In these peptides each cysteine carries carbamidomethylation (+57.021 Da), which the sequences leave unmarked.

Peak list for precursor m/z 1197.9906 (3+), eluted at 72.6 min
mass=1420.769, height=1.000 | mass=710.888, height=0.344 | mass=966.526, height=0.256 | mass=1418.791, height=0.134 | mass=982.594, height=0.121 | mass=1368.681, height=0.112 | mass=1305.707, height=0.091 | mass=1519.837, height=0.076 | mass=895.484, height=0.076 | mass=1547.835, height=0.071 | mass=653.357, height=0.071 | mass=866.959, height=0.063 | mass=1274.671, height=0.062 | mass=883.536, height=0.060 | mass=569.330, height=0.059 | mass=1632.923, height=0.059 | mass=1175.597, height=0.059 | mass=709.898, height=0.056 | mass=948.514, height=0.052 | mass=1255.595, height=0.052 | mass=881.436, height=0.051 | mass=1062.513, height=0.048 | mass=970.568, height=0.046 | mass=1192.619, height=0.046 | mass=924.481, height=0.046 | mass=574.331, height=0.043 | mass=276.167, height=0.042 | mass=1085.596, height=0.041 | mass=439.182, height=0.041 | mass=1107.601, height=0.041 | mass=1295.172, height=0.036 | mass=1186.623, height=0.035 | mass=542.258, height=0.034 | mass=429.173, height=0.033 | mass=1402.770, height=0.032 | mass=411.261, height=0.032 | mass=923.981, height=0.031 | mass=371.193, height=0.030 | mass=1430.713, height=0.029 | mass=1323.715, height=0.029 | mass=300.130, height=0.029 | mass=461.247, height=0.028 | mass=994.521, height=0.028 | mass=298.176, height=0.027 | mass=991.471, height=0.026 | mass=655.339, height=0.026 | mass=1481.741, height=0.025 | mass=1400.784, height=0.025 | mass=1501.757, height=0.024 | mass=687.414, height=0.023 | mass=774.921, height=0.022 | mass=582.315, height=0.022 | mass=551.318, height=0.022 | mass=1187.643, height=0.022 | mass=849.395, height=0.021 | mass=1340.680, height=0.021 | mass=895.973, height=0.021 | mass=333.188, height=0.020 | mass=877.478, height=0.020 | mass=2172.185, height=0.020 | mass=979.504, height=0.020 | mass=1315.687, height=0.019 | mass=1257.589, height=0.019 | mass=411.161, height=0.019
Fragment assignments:
298.176,b3
300.130,QGGG internal
371.193,IEQ internal
411.261,b4
439.182,PPED internal
551.318,b6-H2O
569.330,b6
582.315,PELIE internal
653.357,y13-H2O^2
710.888,y14^2
877.478,b10-H2O
895.484,b10
948.514,b11-H2O
966.526,b11
982.594,y10
1192.619,b13
1305.707,b14
1323.715,y13
1400.784,b15-H2O
1402.770,y14-H2O
1418.791,b15
1420.769,y14
1519.837,y15
1547.835,b16
1632.923,y16
2172.185,b23
Proposed peptide: TPVIGTPTGAAPELIEQGGGILVPPEDPAEIAAAIVK
Reliability: 90%
Next best: none
Modified residues: none
Formula: C162H267N39O52
Monoisotopic mass: 3590.9447 Da
Precursor error: +1.5 ppm
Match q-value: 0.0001
Protein: Sll5048 protein (sll5048, Q6ZET2)
Neutral mass: 3590.950 Da

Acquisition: Taxon: Synechocystis sp. PCC 6803 substr. GT-I. Sample conditions: strain: PCC 6803 substrain GT-I; material: cells; medium: BG-11; setting: turbidostat photobioreactor, artificial day-night light regime, 7% CO2. Enzyme used for proteolysis: trypsin. The fragmentation method was HCD, and the measurements were made on Q Exactive HF.